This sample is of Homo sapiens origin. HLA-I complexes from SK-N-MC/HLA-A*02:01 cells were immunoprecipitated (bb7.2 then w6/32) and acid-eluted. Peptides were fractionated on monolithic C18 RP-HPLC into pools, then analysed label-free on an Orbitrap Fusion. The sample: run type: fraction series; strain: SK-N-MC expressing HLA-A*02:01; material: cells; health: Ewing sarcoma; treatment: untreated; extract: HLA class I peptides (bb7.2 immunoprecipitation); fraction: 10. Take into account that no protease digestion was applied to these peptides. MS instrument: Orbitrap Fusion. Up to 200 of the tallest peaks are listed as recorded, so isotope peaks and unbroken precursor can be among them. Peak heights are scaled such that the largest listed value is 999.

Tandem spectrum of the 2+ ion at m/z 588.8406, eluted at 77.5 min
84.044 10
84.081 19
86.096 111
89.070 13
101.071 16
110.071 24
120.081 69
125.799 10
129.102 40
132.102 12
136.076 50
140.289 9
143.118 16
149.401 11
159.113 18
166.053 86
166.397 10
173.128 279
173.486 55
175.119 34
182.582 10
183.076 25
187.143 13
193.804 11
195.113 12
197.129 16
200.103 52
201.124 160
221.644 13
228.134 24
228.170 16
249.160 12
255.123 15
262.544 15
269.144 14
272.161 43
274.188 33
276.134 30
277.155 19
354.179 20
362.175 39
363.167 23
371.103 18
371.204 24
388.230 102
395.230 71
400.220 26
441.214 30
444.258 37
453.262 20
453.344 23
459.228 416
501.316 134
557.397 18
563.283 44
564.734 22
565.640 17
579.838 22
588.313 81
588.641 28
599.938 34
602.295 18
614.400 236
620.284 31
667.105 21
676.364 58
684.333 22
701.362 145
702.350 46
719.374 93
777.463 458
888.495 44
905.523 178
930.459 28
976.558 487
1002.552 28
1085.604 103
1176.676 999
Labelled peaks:
175.119  y1
274.188  y2
388.230  y3
501.316  y4
614.400  y5
777.463  y6
905.523  y7
453.262  y7++
976.558  y8
201.124  b2
272.161  b3
400.220  b4
563.283  b5
676.364  b6
371.204  y3-NH3
888.495  y7-NH3
173.128  a2
579.838  prec-H2O++
1176.676  prec
200.103  internal AQ
228.134  internal IN
249.160  internal YL-CO
277.155  internal YL
363.167  internal AQY
84.044  imm Q-NH3
86.096  imm L/I
101.071  imm Q
136.076  imm Y
Candidate sequences:
1. SLAQYLINVR, very strong
Mods: none
Chemical formula: C53H89N15O15
Cleavages seen: 8 of 9
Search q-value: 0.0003
Measured neutral mass: 1175.667 Da
Order not shown by the fragments: S1-L2
Probably co-isolated: SLFQGSVPPVM[Oxidation], charge 2, m/z 589.30; its peaks: y1 166.053, y3 362.175, y4 459.228, y7 702.350, b7 719.374